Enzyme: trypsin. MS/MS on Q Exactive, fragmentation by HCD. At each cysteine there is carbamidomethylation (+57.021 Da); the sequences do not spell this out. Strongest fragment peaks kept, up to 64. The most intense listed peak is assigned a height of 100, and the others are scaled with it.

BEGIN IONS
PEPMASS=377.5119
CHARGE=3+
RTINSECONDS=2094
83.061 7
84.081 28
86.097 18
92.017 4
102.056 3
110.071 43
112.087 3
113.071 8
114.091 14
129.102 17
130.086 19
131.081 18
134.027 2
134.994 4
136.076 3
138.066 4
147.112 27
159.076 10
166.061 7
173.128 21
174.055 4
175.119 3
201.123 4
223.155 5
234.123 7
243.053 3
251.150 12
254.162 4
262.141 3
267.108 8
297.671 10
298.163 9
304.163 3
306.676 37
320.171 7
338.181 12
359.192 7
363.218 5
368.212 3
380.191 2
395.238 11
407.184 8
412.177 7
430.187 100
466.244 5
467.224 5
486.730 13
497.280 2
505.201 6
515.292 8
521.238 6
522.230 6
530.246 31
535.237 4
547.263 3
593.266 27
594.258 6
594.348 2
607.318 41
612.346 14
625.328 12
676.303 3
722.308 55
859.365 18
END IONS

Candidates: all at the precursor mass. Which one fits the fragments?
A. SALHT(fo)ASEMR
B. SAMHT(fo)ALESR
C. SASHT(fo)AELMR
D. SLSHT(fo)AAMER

A. Matches among the b and y ions: 8 for A, 3 for B, 3 for C and 3 for D.

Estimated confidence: good, 90%
Ions assigned:
  86.10 immonium L/I
  102.06 immonium E
  110.07 immonium H
  112.09 immonium R-NH3
  131.08 a2
  159.08 b2
  175.12 y1
  380.19 LHT(fo) internal
  430.19 y7(2+)
  486.73 y8(2+)
  505.20 y4-NH3
  522.23 y4
  593.27 y5
  722.31 y6
  859.37 y7